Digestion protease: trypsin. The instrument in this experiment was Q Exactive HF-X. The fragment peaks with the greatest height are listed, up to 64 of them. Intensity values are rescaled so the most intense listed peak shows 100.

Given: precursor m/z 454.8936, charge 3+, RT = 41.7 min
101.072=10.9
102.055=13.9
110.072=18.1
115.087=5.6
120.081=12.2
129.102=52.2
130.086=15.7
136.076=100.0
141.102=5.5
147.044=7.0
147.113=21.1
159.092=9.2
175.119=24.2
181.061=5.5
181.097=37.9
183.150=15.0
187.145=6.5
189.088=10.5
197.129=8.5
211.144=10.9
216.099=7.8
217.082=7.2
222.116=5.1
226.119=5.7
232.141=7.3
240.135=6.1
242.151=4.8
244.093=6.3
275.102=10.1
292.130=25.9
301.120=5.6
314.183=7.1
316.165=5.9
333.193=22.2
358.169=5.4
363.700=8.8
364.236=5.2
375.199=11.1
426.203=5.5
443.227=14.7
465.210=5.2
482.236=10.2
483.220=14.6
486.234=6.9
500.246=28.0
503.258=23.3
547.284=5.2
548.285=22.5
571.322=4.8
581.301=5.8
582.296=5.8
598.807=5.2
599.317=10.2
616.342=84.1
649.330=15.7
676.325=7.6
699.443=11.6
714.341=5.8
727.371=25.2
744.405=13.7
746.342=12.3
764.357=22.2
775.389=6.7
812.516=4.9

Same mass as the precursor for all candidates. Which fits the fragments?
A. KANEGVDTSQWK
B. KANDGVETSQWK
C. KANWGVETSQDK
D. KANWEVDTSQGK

The answer is A, KANEGVDTSQWK. Looking at matched b and y ions, we get 11 for A, 7 for B, 2 for C and 2 for D.

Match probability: 99%
What each peak is: 101.072: imm Q; 102.055: imm E; 129.102: y1-H2O; 130.086: y1-NH3; 147.113: y1; 159.092: imm W; 222.116: b4(2+); 314.183: b3; 316.165: y2-NH3; 333.193: y2; 426.203: b4-NH3; 443.227: b4; 482.236: b5-H2O; 483.220: b5-NH3; 500.246: b5; 548.285: y4; 571.322: a6; 581.301: b6-H2O; 599.317: b6; 649.330: y5; 714.341: b7; 746.342: y6-H2O; 764.357: y6